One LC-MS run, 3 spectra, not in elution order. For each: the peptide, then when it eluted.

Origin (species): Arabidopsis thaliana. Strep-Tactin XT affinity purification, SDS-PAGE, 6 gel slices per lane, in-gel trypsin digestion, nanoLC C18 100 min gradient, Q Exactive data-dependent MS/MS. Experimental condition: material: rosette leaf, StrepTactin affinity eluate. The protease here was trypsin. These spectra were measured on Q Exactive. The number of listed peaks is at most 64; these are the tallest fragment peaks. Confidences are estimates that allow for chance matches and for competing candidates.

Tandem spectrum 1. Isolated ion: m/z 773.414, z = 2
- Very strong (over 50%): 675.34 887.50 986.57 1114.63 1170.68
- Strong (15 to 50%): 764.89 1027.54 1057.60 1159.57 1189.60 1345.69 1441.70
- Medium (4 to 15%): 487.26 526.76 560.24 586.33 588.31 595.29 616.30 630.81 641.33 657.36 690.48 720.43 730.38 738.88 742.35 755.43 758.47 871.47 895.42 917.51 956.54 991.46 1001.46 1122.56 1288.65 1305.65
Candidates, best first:
1. SLGC(+71.04)GAVLVSGNELR 0.90
Annotated peaks: 560.24: b6, 588.31: y5, 675.34: y6, 764.89: prec-NH3++, 871.47: b9, 887.50: y8, 986.57: y9, 1057.60: y10, 1114.63: y11, 1288.65: y12, 1345.69: y13
Retention time: 29.5 min

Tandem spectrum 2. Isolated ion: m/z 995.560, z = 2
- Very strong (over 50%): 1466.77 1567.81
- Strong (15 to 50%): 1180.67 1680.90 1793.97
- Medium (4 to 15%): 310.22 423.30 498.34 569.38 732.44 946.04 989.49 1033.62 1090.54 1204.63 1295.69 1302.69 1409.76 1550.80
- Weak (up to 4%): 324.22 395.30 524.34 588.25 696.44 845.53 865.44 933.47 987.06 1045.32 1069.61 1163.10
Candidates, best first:
1. PLIVTGNDFSTLYAPLIR 0.99
Annotated peaks: 324.22: b3, 395.30: a4, 423.30: b4, 498.34: y4, 524.34: b5, 569.38: y5, 732.44: y6, 845.53: y7, 1033.62: y9, 1180.67: y10, 1295.69: y11, 1409.76: y12, 1466.77: y13, 1550.80: y14-NH3, 1567.81: y14
Retention time: 43.7 min

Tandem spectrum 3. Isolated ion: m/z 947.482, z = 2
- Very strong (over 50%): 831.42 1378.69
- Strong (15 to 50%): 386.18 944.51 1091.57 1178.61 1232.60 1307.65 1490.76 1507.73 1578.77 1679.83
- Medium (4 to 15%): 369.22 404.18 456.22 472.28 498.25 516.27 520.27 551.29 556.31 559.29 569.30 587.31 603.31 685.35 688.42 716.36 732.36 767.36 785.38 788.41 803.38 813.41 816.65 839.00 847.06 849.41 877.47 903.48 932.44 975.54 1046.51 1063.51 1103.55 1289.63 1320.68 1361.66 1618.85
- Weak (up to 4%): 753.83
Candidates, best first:
1. TLTAEAESFLKEGIQEQ 0.99
Annotated peaks: 369.22: b4-H2O, 404.18: y3, 498.25: b5-H2O, 516.27: b5, 569.30: b6-H2O, 587.31: b6, 785.38: b8-H2O, 803.38: b8, 813.41: y7-H2O, 831.42: y7, 932.44: b9-H2O, 944.51: y8, 1063.51: b10, 1091.57: y9, 1178.61: y10, 1289.63: y11-H2O, 1307.65: y11, 1320.68: b12, 1361.66: y12-NH3, 1378.69: y12, 1490.76: b14, 1507.73: y13, 1578.77: y14, 1618.85: b15, 1679.83: y15
Retention time: 39.9 min